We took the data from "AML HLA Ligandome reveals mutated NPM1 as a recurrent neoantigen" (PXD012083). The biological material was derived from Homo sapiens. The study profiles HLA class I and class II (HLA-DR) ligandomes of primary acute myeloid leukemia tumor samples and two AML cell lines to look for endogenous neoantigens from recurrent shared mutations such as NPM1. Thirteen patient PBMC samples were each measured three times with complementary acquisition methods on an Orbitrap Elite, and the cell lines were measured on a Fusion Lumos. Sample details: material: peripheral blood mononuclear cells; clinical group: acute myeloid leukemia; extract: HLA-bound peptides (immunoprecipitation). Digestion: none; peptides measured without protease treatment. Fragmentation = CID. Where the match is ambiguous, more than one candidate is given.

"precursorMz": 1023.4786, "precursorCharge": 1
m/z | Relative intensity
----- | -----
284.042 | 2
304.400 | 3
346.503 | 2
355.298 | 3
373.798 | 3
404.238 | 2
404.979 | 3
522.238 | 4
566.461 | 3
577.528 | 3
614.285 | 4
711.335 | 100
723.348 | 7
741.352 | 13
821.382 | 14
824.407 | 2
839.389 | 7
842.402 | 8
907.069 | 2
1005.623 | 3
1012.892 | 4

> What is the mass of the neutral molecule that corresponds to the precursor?
The neutral mass is 1022.471 Da, from (m/z − 1.00728) × 1.

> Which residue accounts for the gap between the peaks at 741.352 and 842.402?
Peak-to-peak difference 101.050; matches threonine (T), residue mass 101.048.

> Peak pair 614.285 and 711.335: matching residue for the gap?
The gap is 97.050, which matches proline (P), residue mass 97.053.

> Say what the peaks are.
y5 (614.285), y6 (711.335), b7-H2O (723.348), b7 (741.352), y7-H2O (821.382), b8-H2O (824.407), y7 (839.389), b8 (842.402)

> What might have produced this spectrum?
SPQPPSFTY [99%]